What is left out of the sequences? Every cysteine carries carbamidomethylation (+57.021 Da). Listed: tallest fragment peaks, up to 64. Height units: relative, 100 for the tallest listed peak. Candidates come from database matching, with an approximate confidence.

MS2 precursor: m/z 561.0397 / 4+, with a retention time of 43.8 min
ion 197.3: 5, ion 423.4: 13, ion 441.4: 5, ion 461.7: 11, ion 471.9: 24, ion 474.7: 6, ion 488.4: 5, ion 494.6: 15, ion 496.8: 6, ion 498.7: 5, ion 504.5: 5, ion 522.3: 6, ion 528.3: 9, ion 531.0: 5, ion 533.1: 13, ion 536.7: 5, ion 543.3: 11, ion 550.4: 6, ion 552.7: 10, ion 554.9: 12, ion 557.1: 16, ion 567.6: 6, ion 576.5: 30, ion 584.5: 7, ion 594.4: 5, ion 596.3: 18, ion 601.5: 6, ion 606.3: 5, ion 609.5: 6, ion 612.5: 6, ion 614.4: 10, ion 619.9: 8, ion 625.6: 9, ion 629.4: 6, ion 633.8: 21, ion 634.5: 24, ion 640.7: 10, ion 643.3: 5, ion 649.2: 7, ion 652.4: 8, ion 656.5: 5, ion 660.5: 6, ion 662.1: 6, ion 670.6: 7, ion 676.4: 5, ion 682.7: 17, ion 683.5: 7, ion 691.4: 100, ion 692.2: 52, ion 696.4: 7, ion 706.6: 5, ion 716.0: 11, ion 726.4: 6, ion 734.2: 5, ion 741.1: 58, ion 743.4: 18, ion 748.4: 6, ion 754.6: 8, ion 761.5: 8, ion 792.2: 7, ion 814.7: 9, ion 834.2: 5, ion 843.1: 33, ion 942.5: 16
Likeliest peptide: QLESVGFVDDSGNLKSPHRR
Reliability: 0.90
Other contenders: none
Mods: none
Molecular formula: C95H153N31O32
Monoisotopic mass: 2240.1298 Da
Error: -0.0 ppm
Matched intensity: 43%
Backbone bonds with an ion: 8 of 19
Species: Pogona vitticeps
Precursor neutral mass: 2240.130 Da
Order taken from the database: Q1-V5, G12-K15, S16-R20
Annotation:
ion 197.3: 5 none, ion 423.4: 13 none, ion 441.4: 5 none, ion 461.7: 11 none, ion 471.9: 24 none, ion 474.7: 6 none, ion 488.4: 5 none, ion 494.6: 15 y13^3+, ion 496.8: 6 none, ion 498.7: 5 none, ion 504.5: 5 none, ion 522.3: 6 none, ion 528.3: 9 none, ion 531.0: 5 none, ion 533.1: 13 y9^2+, ion 536.7: 5 none, ion 543.3: 11 none, ion 550.4: 6 none, ion 552.7: 10 none, ion 554.9: 12 none, ion 557.1: 16 none, ion 567.6: 6 none, ion 576.5: 30 y10^2+, ion 584.5: 7 none, ion 594.4: 5 none, ion 596.3: 18 b6-H2O, ion 601.5: 6 none, ion 606.3: 5 none, ion 609.5: 6 none, ion 612.5: 6 none, ion 614.4: 10 b6, ion 619.9: 8 none, ion 625.6: 9 none, ion 629.4: 6 none, ion 633.8: 21 y11^2+, ion 634.5: 24 none, ion 640.7: 10 none, ion 643.3: 5 none, ion 649.2: 7 none, ion 652.4: 8 y5, ion 656.5: 5 none, ion 660.5: 6 none, ion 662.1: 6 none, ion 670.6: 7 none, ion 676.4: 5 none, ion 682.7: 17 none, ion 683.5: 7 none, ion 691.4: 100 y12^2+, ion 692.2: 52 none, ion 696.4: 7 none, ion 706.6: 5 none, ion 716.0: 11 none, ion 726.4: 6 none, ion 734.2: 5 none, ion 741.1: 58 y13^2+, ion 743.4: 18 b7-H2O, ion 748.4: 6 none, ion 754.6: 8 none, ion 761.5: 8 b7, ion 792.2: 7 none, ion 814.7: 9 y14^2+, ion 834.2: 5 none, ion 843.1: 33 y15^2+, ion 942.5: 16 none

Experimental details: The sample was obtained from Pogona vitticeps. enzyme=trypsin. The instrument was Orbitrap Fusion Lumos. Expect fragment mass errors of up to 0.5 m/z.